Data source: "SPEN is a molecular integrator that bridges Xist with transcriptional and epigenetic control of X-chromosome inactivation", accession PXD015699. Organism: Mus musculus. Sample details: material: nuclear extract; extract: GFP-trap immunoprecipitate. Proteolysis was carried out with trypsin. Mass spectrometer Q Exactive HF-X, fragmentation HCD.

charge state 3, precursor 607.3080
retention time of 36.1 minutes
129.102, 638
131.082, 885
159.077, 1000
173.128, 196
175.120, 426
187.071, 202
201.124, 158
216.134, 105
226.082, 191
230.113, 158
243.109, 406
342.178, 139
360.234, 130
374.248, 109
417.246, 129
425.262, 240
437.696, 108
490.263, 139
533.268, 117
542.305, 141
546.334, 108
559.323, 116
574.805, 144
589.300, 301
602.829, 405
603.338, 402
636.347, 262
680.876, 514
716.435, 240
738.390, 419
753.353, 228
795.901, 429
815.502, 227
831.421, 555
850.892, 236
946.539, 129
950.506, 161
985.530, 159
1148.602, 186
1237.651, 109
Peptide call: SAADDGVSPLRGGPDIHR
Chance of being right: 90%
Not ruled out: n/a
Mods: none; Formula: C75H122N26O27; Calculated mass: 1818.8973 Da; Error: +2.7 ppm; Matched intensity: 48%; Bond coverage: 7 of 17; Protein: NEDD4-binding protein 2-like 2 (N4bp2l2, Q8JZS6); Location: 28-45; Organism: Mus musculus; Precursor neutral mass: 1818.902 Da
Fragment annotation: y1 at 175.120 | y3 at 425.262 | y11 2+ at 602.829 | y13 2+ at 680.876 | y14 2+ at 738.390 | y15 2+ at 795.901 | y16 2+ at 831.421 | b2 at 159.077 | b3 at 230.113 | a2 at 131.082 | internal-AD at 187.071